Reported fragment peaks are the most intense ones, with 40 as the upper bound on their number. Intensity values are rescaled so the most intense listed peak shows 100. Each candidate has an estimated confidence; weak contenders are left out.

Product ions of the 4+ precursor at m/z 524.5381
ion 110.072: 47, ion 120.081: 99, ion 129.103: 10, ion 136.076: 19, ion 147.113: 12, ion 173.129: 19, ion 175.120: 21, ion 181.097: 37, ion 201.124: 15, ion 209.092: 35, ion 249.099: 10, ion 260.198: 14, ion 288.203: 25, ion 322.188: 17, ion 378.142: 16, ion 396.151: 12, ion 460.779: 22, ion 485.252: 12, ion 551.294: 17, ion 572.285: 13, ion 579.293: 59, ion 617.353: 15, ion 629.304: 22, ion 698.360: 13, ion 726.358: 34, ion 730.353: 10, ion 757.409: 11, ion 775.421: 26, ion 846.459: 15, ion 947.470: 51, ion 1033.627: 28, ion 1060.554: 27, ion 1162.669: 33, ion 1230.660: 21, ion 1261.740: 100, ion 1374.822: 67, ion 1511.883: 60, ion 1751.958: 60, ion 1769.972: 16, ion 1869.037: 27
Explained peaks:
mz,ion
175.120,y1
288.203,y2
460.779,y7++
1033.627,y8
1162.669,y9
1261.740,y10
1374.822,y11
1511.883,y12
1769.972,y14
1869.037,y15
1751.958,y14-H2O
209.092,b2-H2O
579.293,b10-H2O++
378.142,int. EEH-H2O
396.151,int. EEH
110.072,H immonium
Hits: {"EPVEEHIVELPHRIELR": "99%"}
Mods: none; Elemental formula: C93H151N27O28; Error: +0.5 ppm; Explained intensity: 54%; Bonds covered: 10 of 16; Organism: Bacillus subtilis; Measured neutral mass: 2094.123 Da; Residues whose order the peaks leave open: E1-P2, P11-E15

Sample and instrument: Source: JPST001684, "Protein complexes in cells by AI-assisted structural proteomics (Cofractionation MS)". Sample from Bacillus subtilis subsp. subtilis str. 168. Sample details: strain: 168. Cleaved with trypsin. Measured on Q Exactive.